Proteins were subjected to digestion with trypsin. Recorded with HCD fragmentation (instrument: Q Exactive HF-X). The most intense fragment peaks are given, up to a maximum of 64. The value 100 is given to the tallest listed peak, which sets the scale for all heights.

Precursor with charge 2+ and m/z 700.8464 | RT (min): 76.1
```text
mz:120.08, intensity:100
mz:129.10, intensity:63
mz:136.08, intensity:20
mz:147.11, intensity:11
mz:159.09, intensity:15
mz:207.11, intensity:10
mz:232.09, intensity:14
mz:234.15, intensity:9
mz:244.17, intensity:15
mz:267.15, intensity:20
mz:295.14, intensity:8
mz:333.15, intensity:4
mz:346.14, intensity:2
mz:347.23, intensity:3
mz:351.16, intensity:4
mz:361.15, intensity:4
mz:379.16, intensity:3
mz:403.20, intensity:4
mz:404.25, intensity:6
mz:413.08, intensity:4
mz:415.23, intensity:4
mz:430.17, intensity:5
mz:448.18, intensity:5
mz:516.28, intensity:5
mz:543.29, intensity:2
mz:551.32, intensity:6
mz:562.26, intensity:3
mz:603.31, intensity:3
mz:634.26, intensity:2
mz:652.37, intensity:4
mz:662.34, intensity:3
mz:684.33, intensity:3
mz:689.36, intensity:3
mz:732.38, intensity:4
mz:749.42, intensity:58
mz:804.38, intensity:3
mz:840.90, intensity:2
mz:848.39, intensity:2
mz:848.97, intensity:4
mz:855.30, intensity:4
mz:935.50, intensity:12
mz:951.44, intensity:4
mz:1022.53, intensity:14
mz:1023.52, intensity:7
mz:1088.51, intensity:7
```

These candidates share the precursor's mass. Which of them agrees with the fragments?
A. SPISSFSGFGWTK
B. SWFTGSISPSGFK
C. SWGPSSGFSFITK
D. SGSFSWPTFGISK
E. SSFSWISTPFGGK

Answer: D
Count of matched b and y ions: 1 for A, 1 for B, 1 for C, 11 for D and 1 for E.

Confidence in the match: confident, 99%
Identified fragments: immonium F (120.08), y1-H2O+ (129.10), y1+ (147.11), immonium W (159.09), b3+ (232.09), y2+ (234.15), y3+ (347.23), a4+ (351.16), b4-H2O+ (361.15), b4+ (379.16), PTFG internal (403.20), y4+ (404.25), b5-H2O+ (448.18), PTFGI internal (516.28), y5+ (551.32), PTFGIS internal (603.31), b6-H2O+ (634.26), y6+ (652.37), y7+ (749.42), y8+ (935.50), y9+ (1022.53)